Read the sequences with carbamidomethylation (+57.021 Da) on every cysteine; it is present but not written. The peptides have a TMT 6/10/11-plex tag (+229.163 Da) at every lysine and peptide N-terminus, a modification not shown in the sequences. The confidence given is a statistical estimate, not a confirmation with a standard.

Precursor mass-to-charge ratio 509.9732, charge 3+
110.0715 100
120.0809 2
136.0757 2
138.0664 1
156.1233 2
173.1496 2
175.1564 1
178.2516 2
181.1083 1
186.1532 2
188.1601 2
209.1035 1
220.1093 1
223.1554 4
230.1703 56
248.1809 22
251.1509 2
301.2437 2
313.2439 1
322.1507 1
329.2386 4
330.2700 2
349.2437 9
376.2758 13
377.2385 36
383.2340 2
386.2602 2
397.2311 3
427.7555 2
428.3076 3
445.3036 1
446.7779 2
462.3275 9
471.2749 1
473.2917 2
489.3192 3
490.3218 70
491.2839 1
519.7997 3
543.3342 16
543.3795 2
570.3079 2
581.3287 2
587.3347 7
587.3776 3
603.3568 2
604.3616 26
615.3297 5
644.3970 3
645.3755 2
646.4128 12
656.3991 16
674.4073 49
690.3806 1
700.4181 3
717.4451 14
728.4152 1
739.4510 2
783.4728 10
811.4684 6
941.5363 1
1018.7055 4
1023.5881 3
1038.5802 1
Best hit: FIPSHLNNK
Reliability: very strong, 99%
Other contenders: n/a
Formula: C65[13C]8H116N16[15N]2O17; Calculated mass: 1526.8975 Da; Backbone bonds with an ion: 8 of 8; Source protein: DDB1- and CUL4-associated factor 6 (DCAF6, Q58WW2); Organism: Homo sapiens; Precursor neutral mass: 1526.898 Da
Identified fragments:
ion	m/z
imm. H	110.0715
b2	490.3218
tag ion	230.1703
b4	674.4073
b1	377.2385
y3	604.3616
b4-H2O	656.3991
y4	717.4451
y1	376.2758
a4	646.4128
a5	783.4728
a2	462.3275
a1	349.2437
y3-NH3	587.3347
b5	811.4684
internal-HL-CO	223.1554
b3	587.3776
b5-H2O²⁺	397.2311
y4-NH3	700.4181
b7²⁺	519.7997
y2-NH3	473.2917
imm. F	120.0809
internal-HL	251.1509
y5²⁺	427.7555
y6	941.5363
internal-PSH	322.1507
y6²⁺	471.2749

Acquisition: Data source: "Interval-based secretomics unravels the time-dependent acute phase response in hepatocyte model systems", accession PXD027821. Sample origin: Homo sapiens. Recorded for this sample: material: secretome (cell culture supernatant). Protease for the digest: trypsin. The spectra were recorded on Q Exactive.